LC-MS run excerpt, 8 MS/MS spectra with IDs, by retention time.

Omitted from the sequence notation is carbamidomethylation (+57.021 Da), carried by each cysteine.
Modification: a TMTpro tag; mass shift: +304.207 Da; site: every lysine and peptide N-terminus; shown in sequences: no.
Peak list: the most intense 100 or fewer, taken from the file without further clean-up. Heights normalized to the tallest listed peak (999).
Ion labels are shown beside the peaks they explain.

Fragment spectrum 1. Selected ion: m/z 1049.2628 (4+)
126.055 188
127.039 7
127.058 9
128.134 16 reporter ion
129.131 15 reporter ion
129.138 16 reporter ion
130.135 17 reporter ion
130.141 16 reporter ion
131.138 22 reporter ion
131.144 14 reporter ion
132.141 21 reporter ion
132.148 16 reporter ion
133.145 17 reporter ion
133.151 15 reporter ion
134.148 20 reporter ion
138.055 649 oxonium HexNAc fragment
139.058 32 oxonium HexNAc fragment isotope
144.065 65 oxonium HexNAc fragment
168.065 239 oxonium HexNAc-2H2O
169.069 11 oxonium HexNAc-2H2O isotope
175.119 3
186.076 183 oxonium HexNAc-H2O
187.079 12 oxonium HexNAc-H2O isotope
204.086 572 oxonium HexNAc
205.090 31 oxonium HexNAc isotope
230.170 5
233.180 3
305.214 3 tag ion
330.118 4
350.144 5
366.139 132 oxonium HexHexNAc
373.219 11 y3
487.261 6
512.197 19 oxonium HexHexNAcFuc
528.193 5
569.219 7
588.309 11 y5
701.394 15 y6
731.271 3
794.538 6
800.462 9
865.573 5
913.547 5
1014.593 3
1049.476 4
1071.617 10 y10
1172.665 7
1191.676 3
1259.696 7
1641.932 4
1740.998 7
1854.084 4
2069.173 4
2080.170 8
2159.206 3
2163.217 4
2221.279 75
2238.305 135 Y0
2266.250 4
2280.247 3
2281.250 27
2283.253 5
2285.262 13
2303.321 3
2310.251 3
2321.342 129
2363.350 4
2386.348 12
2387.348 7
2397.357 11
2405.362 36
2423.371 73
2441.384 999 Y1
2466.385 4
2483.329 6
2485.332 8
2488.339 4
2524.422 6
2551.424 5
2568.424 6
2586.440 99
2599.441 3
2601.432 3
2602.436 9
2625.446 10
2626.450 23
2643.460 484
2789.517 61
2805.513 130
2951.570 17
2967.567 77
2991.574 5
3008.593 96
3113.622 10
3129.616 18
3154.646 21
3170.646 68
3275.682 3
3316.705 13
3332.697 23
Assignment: GKANSTGTLVITNPTR plus an N-glycan near 1956 Da; its composition is open (very likely)

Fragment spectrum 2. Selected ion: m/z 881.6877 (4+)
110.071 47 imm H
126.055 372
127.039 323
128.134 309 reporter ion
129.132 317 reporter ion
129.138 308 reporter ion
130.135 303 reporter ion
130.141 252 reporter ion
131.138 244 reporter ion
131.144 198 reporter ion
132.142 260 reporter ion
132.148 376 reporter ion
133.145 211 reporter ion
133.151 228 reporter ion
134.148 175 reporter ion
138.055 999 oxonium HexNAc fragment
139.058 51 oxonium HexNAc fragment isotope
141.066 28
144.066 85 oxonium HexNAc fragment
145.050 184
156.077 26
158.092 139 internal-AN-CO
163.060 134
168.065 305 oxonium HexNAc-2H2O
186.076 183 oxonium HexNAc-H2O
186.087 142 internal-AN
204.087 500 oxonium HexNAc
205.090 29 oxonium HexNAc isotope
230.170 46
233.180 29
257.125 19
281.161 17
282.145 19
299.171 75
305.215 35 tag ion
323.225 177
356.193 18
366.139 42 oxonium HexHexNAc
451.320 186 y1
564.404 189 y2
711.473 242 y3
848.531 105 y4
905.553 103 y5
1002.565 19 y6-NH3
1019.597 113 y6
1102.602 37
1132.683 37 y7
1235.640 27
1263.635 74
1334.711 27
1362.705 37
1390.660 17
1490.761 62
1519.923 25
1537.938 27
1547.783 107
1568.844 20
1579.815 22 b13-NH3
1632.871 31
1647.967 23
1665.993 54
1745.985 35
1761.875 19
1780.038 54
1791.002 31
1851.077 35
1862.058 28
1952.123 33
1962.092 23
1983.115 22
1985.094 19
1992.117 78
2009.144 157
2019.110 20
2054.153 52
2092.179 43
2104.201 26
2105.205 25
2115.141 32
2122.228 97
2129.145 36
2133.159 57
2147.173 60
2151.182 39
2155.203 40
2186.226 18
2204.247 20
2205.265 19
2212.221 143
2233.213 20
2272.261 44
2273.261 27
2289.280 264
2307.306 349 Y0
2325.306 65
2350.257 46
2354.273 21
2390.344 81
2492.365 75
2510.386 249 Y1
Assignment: NALGTAN(HexNAc2Hex5)QTINGHFLK (very likely)

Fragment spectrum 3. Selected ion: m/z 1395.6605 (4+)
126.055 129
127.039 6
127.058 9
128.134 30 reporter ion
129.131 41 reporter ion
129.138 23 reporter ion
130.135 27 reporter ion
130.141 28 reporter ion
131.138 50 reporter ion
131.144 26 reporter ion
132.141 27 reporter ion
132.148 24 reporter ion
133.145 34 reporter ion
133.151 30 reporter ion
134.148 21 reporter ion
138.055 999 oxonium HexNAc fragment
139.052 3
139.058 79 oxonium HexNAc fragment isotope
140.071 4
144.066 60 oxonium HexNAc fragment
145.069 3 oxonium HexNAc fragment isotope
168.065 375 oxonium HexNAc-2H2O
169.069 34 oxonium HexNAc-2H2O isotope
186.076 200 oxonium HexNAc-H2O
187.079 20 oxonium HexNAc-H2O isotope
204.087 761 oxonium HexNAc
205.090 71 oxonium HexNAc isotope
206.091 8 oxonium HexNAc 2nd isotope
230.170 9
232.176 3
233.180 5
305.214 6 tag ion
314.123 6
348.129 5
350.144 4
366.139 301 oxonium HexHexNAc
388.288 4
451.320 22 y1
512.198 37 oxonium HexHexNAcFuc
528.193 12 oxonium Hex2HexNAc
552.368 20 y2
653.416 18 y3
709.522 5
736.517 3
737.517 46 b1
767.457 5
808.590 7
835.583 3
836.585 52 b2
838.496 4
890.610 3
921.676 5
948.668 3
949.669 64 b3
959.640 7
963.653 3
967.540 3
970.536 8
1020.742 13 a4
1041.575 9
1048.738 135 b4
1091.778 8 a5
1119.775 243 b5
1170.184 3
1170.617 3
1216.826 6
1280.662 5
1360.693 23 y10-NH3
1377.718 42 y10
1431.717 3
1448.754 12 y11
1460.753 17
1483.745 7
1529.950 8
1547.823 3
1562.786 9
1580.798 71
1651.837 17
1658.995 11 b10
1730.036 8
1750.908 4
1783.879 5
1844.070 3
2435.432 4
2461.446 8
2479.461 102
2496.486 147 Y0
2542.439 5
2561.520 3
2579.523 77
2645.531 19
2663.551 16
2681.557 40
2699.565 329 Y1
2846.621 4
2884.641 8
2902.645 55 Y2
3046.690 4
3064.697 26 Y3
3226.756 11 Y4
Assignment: KVLVAPPSEEANTTK with an N-glycan of about 3082 Da, composition not settled, taking the precursor as the M+1 isotope peak (very likely)

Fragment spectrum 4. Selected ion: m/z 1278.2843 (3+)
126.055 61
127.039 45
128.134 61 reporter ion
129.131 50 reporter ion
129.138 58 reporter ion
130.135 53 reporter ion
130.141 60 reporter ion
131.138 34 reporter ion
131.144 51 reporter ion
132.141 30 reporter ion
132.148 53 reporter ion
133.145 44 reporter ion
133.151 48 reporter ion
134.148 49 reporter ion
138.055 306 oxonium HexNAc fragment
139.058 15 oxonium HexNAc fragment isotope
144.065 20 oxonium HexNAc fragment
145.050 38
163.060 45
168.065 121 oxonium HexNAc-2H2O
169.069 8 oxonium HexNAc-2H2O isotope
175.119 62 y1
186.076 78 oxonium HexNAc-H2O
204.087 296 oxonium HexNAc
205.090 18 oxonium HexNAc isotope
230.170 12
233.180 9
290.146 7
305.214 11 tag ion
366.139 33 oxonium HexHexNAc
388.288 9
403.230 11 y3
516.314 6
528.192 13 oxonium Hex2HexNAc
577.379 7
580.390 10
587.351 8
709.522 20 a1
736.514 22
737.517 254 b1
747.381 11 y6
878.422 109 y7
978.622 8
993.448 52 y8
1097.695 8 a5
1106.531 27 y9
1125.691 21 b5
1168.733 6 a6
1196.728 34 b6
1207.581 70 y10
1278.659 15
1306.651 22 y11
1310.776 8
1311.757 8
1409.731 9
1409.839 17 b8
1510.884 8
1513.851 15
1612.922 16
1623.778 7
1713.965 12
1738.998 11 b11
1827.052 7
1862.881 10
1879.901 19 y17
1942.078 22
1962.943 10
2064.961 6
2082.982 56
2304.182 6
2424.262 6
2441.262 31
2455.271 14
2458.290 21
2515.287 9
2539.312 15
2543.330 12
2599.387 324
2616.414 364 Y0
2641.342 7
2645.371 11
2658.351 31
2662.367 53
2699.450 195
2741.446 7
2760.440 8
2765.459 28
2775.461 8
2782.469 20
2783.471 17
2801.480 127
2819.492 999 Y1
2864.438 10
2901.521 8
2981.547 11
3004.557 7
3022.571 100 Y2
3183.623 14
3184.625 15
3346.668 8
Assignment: KPGSFAN(HexNAc2Hex5)VTIDMCAIIDR (very likely)

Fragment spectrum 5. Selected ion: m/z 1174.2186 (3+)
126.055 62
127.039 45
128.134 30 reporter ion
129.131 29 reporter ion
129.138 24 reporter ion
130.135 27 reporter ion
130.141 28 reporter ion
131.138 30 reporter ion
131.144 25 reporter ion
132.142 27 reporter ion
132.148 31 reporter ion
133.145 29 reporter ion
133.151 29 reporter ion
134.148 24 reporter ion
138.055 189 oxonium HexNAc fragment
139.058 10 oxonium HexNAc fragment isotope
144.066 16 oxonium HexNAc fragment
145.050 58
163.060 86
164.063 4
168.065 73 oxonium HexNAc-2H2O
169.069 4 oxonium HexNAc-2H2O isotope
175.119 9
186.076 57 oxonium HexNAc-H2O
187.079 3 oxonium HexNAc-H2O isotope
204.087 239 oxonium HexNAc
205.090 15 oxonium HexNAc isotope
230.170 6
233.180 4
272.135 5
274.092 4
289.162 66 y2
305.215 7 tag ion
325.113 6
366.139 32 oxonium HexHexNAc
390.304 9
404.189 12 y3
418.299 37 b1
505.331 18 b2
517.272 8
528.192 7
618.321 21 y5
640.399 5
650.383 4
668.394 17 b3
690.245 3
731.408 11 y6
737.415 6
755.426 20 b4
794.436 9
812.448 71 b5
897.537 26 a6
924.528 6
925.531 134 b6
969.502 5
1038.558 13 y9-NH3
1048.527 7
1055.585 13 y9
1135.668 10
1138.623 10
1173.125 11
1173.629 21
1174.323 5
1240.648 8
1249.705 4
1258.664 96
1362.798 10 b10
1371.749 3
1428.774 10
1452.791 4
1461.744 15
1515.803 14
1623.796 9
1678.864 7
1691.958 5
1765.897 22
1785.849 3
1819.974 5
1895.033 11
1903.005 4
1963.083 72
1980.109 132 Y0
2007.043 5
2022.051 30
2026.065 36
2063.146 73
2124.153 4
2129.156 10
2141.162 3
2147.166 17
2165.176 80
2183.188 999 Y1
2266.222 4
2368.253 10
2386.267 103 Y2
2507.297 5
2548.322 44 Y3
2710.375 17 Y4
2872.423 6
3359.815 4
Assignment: LSYSGIPLN(HexNAc2Hex7)LTLDNR (very likely)

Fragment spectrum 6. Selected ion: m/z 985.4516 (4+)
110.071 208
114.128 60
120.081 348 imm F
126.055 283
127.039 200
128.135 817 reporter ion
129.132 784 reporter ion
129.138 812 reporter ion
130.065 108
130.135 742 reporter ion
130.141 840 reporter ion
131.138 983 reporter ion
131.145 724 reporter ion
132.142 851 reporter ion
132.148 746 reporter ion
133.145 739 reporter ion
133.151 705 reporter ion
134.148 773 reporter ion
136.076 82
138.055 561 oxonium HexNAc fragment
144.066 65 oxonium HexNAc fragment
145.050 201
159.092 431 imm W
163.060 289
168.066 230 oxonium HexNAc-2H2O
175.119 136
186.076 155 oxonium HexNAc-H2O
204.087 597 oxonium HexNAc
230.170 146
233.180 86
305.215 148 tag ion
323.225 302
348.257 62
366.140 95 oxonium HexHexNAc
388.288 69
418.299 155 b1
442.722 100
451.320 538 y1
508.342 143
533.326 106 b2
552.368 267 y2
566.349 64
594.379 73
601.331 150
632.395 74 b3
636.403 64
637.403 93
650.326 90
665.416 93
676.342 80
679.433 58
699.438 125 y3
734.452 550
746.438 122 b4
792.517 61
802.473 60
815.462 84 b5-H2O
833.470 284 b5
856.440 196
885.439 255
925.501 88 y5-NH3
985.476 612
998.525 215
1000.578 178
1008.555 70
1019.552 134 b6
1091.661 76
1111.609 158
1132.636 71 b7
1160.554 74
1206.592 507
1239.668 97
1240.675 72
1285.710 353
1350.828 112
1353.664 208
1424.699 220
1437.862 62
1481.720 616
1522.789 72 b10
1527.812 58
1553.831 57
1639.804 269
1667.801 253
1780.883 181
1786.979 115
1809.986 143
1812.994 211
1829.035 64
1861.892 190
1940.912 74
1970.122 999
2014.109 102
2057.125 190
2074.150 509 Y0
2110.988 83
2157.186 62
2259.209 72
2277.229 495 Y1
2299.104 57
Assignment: IDVNSWIEN(HexNAc2Hex9)FTK (very likely)

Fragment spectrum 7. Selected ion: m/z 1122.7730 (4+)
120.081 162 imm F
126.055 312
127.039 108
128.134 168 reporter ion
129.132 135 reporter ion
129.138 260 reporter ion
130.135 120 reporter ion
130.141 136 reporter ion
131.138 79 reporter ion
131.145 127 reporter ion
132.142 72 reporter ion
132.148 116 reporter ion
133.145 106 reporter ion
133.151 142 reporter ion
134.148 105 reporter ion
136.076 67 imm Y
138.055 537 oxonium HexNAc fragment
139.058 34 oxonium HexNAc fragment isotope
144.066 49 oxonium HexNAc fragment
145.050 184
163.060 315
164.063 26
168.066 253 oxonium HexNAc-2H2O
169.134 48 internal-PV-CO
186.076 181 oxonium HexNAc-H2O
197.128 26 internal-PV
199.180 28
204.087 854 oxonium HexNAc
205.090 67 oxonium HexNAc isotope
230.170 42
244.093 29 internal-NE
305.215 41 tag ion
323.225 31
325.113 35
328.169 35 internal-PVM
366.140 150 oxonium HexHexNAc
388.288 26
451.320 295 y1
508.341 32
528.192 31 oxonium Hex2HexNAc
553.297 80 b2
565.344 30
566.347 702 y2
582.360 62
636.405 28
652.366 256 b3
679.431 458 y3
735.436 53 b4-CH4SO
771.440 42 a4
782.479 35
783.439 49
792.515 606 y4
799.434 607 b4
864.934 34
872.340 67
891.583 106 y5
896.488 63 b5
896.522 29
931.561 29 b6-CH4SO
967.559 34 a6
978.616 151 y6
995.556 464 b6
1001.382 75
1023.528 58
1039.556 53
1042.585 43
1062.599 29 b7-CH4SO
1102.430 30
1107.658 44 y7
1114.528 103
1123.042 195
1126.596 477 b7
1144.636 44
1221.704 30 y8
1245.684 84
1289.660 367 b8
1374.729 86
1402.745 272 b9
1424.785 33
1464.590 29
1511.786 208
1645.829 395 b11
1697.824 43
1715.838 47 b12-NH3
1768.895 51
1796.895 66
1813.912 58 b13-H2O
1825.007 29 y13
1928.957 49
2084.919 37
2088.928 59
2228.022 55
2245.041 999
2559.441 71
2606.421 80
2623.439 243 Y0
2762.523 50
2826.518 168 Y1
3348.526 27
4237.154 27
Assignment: TM(ox)VFPVMYLN(HexNAc2Hex9)ESVLIDK (very likely)

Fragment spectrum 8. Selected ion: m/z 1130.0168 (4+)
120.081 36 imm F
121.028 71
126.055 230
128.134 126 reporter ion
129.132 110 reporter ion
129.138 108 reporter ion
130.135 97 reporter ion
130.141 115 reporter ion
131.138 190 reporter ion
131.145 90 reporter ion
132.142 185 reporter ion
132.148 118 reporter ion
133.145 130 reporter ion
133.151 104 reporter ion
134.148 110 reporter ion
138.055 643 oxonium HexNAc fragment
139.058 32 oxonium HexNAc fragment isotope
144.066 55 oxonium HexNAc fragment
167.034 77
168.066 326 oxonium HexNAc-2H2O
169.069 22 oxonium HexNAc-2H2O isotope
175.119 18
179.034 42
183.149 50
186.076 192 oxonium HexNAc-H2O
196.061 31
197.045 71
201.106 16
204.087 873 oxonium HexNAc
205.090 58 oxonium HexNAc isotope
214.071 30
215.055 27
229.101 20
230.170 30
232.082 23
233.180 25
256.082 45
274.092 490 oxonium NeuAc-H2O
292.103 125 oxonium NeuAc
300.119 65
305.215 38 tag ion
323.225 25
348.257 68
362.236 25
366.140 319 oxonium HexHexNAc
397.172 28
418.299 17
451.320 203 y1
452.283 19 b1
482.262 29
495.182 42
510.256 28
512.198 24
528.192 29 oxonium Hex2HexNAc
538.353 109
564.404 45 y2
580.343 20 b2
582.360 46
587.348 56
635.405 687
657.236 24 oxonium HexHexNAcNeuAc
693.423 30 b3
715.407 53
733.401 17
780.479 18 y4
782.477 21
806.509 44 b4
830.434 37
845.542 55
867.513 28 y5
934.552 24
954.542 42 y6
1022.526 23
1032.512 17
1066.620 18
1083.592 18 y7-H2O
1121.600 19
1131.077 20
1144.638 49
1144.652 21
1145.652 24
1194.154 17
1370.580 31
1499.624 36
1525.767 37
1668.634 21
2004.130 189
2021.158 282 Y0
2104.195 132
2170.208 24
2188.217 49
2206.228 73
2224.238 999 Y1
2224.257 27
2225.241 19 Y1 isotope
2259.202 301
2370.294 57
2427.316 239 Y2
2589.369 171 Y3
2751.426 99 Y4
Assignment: FQLLNFSSSELK plus an N-glycan near 2496 Da; its composition is open (very likely)

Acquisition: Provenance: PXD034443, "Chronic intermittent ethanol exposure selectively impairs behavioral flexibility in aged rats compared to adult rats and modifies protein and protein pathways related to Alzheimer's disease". The specimen is from Rattus norvegicus. Sample conditions: material: hippocampus; time: aged (70 weeks old at start); tmt mix: ethanol gavage and water gavage rats; fraction: 9. The proteins had been digested by trypsin. Run on Q Exactive HF.